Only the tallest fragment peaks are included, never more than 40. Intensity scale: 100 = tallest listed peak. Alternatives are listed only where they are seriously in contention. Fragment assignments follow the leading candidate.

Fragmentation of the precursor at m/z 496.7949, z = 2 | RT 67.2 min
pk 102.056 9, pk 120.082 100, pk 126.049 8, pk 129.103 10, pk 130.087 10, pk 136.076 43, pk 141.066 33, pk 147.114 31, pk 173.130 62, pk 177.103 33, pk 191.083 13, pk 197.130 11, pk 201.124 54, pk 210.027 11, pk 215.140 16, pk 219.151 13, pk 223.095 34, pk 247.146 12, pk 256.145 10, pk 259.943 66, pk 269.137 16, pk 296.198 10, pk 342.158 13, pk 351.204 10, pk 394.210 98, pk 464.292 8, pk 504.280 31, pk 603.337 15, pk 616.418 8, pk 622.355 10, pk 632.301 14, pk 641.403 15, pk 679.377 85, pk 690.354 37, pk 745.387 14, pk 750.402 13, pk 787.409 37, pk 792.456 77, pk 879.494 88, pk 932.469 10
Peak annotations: y1+ +K 147.11; y3+ +GF 351.20; y4+ +L 464.29; y6+ +SA 622.36; y7+ +G 679.38; y8+ +I 792.46; y9+ +S 879.49; b2+ +IS 201.12; y1-H2O+ 129.10; y1-NH3+ 130.09; b3-H2O+ 296.20; a2+ 173.13; F immonium 120.08
ID: ISIGSALGFK, 99%
PTMs: none
Molecular formula: C46H77N11O13
Error: +5.0 ppm
Matched intensity: 47%
Bond coverage: 7 of 9
Observed mass: 991.575 Da
Cleavage: one end was not made by the enzyme
Order not fixed by the main ion series: S5-A6, G8-F9

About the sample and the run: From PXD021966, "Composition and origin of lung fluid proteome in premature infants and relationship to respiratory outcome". Species sampled: Homo sapiens. Experimental condition: material: tracheal aspirate; clinical group: intubated premature infant with lung injury. Protease used: trypsin. Measured on Q Exactive (HCD).